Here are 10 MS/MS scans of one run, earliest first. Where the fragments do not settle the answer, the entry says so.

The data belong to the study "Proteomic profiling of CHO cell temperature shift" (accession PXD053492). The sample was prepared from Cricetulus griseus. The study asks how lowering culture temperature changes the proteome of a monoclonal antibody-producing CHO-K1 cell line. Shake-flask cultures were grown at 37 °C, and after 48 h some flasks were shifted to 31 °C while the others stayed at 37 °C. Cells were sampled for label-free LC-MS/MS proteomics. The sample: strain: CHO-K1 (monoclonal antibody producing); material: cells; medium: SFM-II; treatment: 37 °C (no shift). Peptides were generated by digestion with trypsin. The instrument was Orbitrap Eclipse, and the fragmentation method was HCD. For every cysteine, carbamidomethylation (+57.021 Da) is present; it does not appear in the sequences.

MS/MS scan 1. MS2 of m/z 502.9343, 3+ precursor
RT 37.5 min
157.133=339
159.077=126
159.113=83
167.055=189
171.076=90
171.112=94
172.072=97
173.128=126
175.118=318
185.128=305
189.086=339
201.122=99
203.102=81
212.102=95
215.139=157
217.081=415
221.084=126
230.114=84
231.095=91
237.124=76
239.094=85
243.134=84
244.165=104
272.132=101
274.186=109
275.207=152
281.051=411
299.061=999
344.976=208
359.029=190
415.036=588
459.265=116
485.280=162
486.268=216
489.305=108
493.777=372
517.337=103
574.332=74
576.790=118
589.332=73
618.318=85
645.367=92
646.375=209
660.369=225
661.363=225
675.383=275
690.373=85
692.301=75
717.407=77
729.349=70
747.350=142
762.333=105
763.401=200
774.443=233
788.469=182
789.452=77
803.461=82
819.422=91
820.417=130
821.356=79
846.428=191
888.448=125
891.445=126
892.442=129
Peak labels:
- a2, 189.09
- b2, 217.08
- y2, 275.21
- y4, 517.34
- y11 2+, 645.37
- y5, 646.38
- b7, 747.35
Best match: SELKSDSIEELKK picked at isotope +1
Estimated confidence: 50%
Measured neutral mass: 1505.781 Da (M+1 peak)

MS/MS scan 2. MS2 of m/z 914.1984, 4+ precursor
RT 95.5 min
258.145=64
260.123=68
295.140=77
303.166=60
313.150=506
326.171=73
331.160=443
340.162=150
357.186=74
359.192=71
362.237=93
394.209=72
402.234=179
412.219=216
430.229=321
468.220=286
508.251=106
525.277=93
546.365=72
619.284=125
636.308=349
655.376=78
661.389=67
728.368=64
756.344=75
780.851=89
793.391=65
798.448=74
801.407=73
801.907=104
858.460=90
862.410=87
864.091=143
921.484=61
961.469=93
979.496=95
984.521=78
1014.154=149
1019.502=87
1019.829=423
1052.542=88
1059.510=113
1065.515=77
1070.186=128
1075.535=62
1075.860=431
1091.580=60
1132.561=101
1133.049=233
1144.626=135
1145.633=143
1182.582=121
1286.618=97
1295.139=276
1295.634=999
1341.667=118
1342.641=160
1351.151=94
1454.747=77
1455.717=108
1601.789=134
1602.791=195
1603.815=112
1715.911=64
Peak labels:
- internal-SAV, 258.15
- b3, 260.12
- a4, 303.17
- b4-H2O, 313.15
- internal-PEV, 326.17
- b4, 331.16
- internal-PNQ, 340.16
- internal-TSAV, 359.19
- y3, 362.24
- a5, 402.23
- b5-H2O, 412.22
- b5, 430.23
- internal-PNQQ, 468.22
- internal-PAPNQ, 508.25
- y5, 546.37
- internal-PAPNQQ, 636.31
- y6, 661.39
- y7, 798.45
- y13 2+, 801.41
- y13 2+ M+1, 801.91
- y8, 984.52
- y25 3+, 1019.50
- b11, 1065.52
- y27 3+, 1075.54
- y18 2+, 1132.56
- y21-NH3 2+, 1286.62
- y21 2+, 1295.14
- y11, 1341.67
- y12, 1454.75
- y13, 1601.79
- y13 M+1, 1602.79
Best match: ATSAVPAPNQQPEVFCNQIFINNEWHDAISKK
Estimated confidence: 90%
Modifications: only the fixed ones
Calculated mass: 3652.7733 Da
Cleavages seen: 14 of 31
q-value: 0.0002
Source protein: aldehyde dehydrogenase (NAD(+)) (Aldh2, A0A3L7HPN8)
Measured neutral mass: 3652.764 Da

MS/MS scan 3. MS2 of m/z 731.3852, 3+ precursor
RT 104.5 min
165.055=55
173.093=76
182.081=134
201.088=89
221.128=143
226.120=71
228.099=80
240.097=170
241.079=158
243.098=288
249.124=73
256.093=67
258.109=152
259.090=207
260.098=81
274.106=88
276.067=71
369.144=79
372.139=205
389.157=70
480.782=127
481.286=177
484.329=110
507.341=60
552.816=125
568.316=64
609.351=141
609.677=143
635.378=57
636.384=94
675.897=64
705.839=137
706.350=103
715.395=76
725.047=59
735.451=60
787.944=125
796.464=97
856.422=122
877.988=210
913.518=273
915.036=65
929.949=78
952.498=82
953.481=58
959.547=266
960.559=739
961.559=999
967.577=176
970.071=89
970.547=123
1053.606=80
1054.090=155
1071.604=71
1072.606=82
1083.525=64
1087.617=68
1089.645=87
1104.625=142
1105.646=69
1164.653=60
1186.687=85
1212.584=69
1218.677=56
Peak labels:
- b3-H2O, 256.09
- b3, 274.11
- y4, 484.33
- y10 2+, 552.82
- y12 2+, 675.90
- precursor-H2O 3+, 725.05
- y14-NH3 2+, 787.94
- y14 2+, 796.46
- y15 2+, 877.99
- y16 2+, 959.55
- y9, 967.58
- y10-NH3, 1087.62
- y10, 1104.63
- y11-NH3, 1186.69
Best match: DGTYYQLFVHGGQLQPVLR picked at isotope +1
Estimated confidence: 85%
Modifications: none
Calculated mass: 2190.1222 Da
Cleavages seen: 7 of 18
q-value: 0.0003
Measured neutral mass: 2191.134 Da (M+1 peak)

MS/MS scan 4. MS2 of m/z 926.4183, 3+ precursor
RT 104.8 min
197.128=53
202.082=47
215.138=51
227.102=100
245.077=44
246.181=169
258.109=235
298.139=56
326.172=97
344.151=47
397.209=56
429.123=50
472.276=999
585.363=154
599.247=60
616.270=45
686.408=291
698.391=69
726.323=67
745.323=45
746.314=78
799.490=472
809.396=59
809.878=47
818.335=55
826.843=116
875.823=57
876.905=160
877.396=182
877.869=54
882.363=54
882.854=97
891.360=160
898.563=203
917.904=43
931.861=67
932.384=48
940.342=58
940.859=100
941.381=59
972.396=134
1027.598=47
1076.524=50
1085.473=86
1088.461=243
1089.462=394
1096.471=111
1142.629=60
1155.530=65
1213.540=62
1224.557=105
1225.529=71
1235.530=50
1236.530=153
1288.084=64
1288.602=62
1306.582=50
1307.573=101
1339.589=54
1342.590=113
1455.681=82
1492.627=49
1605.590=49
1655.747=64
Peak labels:
- internal-LT-H2O, 197.13
- internal-LT, 215.14
- internal-PE, 227.10
- internal-ED, 245.08
- y2, 246.18
- b3, 258.11
- internal-PEV, 326.17
- y4, 472.28
- y5, 585.36
- y6, 686.41
- y7, 799.49
- b16-H3PO4 2+, 826.84
- b16 2+, 875.82
- b17-H3PO4 2+, 891.36
- y8, 898.56
- b17 2+, 940.34
- y9, 1027.60
- b11, 1096.47
- y10, 1142.63
- b12, 1224.56
- b24-NH3 2+, 1307.57
- b13, 1339.59
Best match: ADALTSLHGDDQDS(+79.97)EDEVLTIPEVK
Estimated confidence: 90%
Modifications: phosphorylation on S14
Calculated mass: 2776.2328 Da
Cleavages seen: 12 of 24
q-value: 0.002
Source protein: Cation-independent mannose-6-phosphate receptor (Igf2r, A0A8C2MX50)
Measured neutral mass: 2776.233 Da

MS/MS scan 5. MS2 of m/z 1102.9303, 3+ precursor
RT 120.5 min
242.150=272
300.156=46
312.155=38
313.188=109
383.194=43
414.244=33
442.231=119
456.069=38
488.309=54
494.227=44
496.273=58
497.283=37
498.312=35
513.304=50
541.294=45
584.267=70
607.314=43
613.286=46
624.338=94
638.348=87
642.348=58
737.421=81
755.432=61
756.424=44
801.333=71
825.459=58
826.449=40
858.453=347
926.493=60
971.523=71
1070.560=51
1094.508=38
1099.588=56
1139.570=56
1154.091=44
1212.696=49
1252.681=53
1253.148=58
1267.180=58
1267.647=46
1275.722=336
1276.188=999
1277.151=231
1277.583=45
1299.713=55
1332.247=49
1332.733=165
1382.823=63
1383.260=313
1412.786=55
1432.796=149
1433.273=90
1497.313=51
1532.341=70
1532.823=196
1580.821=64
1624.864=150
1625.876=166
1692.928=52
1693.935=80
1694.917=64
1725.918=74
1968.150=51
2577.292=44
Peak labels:
- b2, 242.15
- internal-AEV, 300.16
- b3, 313.19
- b4, 442.23
- y4, 488.31
- a5, 513.30
- b5, 541.29
- internal-PSADLE, 613.29
- b6-H2O, 624.34
- b6, 642.35
- b7-H2O, 737.42
- b7, 755.43
- y8, 858.45
- y9, 971.52
- y10, 1099.59
- y11, 1212.70
- y24-H2O 2+, 1267.18
- y24-NH3 2+, 1267.65
- y24 2+, 1276.19
- y12, 1299.71
- y25 2+, 1332.73
- y26 2+, 1383.26
- y13, 1412.79
- y27 2+, 1432.80
- y28 2+, 1497.31
- y29 2+, 1532.82
- y15, 1624.86
- y15 M+1, 1625.88
- y16, 1725.92
Best match: LQAEVTLPSVQ(+0.98)GDLKTPDLSIQLPSADLEVK picked at isotope +1
Estimated confidence: 90%
Modifications: deamidation on Q11
Calculated mass: 3304.7654 Da
Cleavages seen: 15 of 30
Source protein: Protein AHNAK2 isoform X2 (Ahnak2, A0A9J7FZR3)
Measured neutral mass: 3305.769 Da (M+1 peak)

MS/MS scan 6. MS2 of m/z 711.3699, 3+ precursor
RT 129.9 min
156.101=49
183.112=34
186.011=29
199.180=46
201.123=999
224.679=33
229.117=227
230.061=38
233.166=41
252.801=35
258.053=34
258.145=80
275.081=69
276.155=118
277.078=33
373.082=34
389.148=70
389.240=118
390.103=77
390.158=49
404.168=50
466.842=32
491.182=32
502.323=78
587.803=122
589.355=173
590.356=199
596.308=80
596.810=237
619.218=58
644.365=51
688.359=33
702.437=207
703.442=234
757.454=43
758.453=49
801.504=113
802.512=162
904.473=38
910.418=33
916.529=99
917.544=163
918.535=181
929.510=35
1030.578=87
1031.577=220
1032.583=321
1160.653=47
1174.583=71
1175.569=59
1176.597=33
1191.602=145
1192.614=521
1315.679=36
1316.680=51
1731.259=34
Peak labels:
- y2-H2O, 258.15
- y2, 276.16
- internal-DIC, 389.15
- y3, 389.24
- y4, 502.32
- y5, 589.36
- y5 M+1, 590.36
- y10 2+, 596.31
- y10 2+ M+1, 596.81
- y6, 702.44
- y6 M+1, 703.44
- y7, 801.50
- y7 M+1, 802.51
- y8, 916.53
- y9, 1031.58
- y9 M+1, 1032.58
- y10-NH3, 1174.58
- y10, 1191.60
- y10 M+1, 1192.61
Best match: IEAELRDICN(+0.98)DVLSLLEK picked at isotope +1
Estimated confidence: 85%
Modifications: deamidation on N10
Calculated mass: 2130.0878 Da
Cleavages seen: 9 of 17
Source protein: 14-3-3 protein zeta/delta (Ywhaz, G3HKZ1)
Measured neutral mass: 2131.088 Da (M+1 peak)

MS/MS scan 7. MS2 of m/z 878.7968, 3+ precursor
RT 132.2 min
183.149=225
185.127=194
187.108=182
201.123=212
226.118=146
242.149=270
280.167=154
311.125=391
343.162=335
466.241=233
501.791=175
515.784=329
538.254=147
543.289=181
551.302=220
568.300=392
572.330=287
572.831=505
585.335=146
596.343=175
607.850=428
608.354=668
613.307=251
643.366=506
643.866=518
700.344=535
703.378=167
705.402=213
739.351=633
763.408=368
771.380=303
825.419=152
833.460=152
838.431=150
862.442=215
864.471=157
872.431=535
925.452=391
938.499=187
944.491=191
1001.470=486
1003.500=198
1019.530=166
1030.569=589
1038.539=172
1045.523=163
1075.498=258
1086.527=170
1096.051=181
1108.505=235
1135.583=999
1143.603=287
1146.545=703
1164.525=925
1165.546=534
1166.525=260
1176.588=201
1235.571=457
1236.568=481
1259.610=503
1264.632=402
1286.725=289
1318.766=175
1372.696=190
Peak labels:
- b2, 185.13
- internal-APG, 226.12
- y3, 466.24
- b10 2+, 515.78
- b11 2+, 572.33
- b11 2+ M+1, 572.83
- b12 2+, 607.85
- b12 2+ M+1, 608.35
- y4, 613.31
- b13 2+, 643.37
- b13 2+ M+1, 643.87
- y5, 700.34
- b7, 763.41
- y6, 771.38
- y7, 872.43
- y8, 1001.47
- b10, 1030.57
- y9, 1164.53
- y10, 1235.57
- y10 M+1, 1236.57
Best match: AIELQHAPGLIAALAYETASFYQR picked at isotope +1
Estimated confidence: 99%
Modifications: none
Calculated mass: 2632.3649 Da
Cleavages seen: 14 of 23
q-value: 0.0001
Measured neutral mass: 2633.369 Da (M+1 peak)

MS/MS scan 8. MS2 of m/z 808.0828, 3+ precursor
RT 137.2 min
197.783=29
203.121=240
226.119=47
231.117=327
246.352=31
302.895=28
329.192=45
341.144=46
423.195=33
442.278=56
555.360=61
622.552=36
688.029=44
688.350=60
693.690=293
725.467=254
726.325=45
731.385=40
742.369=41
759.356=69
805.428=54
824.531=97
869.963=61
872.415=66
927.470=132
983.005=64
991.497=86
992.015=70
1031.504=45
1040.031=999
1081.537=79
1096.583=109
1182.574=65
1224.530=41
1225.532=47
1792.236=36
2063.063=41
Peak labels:
- a2, 203.12
- internal-PQ, 226.12
- b2, 231.12
- y3, 329.19
- internal-PQD, 341.14
- y4, 442.28
- y5, 555.36
- y18 3+, 693.69
- y7, 725.47
- y19 3+, 731.39
- y14 2+, 805.43
- y8, 824.53
- y15 2+, 869.96
- y16 2+, 927.47
- y17-NH3 2+, 983.01
- y17 2+, 991.50
- y18-NH3 2+, 1031.50
- y18 2+, 1040.03
- y19 2+, 1096.58
- b10, 1224.53
- b10 M+1, 1225.53
Best match: VMIPQDEYPEINFVGLLIGPR + a sodium ion in place of a proton (+21.982 Da) (site open)
Estimated confidence: 90%
Measured neutral mass: 2421.227 Da

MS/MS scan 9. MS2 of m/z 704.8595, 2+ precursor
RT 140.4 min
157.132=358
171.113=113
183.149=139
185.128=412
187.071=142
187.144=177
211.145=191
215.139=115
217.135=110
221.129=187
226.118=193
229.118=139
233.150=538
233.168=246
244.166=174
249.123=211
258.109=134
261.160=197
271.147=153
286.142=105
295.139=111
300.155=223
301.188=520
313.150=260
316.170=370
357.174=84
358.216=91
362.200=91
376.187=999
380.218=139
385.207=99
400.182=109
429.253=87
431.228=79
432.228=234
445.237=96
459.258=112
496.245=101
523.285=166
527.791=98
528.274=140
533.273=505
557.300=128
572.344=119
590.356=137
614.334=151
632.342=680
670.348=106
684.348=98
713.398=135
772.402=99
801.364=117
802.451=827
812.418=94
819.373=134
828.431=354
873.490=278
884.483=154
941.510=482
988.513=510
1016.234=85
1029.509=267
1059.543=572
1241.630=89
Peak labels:
- y2-H2O, 215.14
- y2, 233.15
- b2, 261.16
- internal-PQS-H2O, 295.14
- internal-PQS, 313.15
- internal-PLF, 358.22
- b3, 376.19
- y3, 380.22
- internal-PLFT, 459.26
- internal-PQSPL, 523.29
- y5-H2O, 572.34
- y5, 590.36
- b7-H2O, 801.36
- b7, 819.37
- y8-H2O, 884.48
- b9, 1029.51
Best match: FLDMPQSPLFTL
Estimated confidence: 85%
Modifications: none
Calculated mass: 1407.7108 Da
Cleavages seen: 5 of 11
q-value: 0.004
Measured neutral mass: 1407.704 Da

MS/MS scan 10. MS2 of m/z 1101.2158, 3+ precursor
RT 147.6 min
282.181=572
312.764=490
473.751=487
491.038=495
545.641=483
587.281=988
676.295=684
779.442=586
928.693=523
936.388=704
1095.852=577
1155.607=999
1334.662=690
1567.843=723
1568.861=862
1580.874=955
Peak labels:
- b7, 676.30
- y6, 779.44
- b9, 936.39
- y9, 1155.61
- y13, 1567.84
Best match: AGESSMIMEIELQSQVLDAINYVLYDQLK picked at isotope +1
Estimated confidence: 60%
Measured neutral mass: 3300.626 Da (M+1 peak)